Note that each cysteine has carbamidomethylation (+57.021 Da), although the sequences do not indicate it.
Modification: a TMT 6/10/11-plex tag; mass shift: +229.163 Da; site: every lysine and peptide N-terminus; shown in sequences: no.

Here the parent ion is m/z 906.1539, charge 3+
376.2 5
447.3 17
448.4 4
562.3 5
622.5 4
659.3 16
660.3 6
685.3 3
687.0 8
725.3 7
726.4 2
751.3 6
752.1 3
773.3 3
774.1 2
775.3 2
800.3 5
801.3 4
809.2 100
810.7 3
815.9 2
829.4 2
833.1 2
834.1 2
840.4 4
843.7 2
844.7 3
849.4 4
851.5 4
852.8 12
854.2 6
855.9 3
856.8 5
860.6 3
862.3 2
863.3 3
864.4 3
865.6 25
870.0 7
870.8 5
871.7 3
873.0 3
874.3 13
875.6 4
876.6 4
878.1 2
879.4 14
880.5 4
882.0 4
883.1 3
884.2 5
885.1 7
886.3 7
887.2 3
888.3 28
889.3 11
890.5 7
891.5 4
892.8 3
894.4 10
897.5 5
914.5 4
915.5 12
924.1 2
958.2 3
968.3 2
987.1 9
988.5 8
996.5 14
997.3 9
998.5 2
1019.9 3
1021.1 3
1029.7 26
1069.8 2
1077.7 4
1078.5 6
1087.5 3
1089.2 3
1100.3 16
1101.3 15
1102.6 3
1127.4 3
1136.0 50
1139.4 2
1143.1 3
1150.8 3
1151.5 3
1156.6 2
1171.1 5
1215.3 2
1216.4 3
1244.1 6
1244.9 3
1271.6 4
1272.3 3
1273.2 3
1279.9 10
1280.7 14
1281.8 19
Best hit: WQDNIKEEDIVYYDAK
Confidence: 0.99
Not ruled out: none in contention
Modifications: only the fixed ones
Theoretical neutral mass: 2715.4364 Da
Precursor error: +1.3 ppm
Backbone bonds with an ion: 9 of 15
Protein match: Voltage-dependent calcium channel subunit alpha-2/delta-2 (CACNA2D2, Q9NY47)
Annotation: y1+ at 376.2; y2+ at 447.3; y2+ M+1 at 448.4; y3+ at 562.3; b3+ at 659.3; b3+ M+1 at 660.3; b7++ or y13+++ at 687.0; y4+ at 725.3; y4+ M+1 at 726.4; b4+ at 773.3; b9++ at 809.2; b10++ at 865.6; y5+ at 888.3; y5+ M+1 at 889.3; b12++ at 996.5; y13++ at 1029.7; y7+ at 1100.3; b14++ at 1136.0

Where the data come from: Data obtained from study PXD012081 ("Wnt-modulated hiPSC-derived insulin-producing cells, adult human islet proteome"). Sample origin: Homo sapiens. The proteins were cleaved with trypsin. Acquisition: CID on Orbitrap Fusion. Fragment tolerance: 0.5 m/z.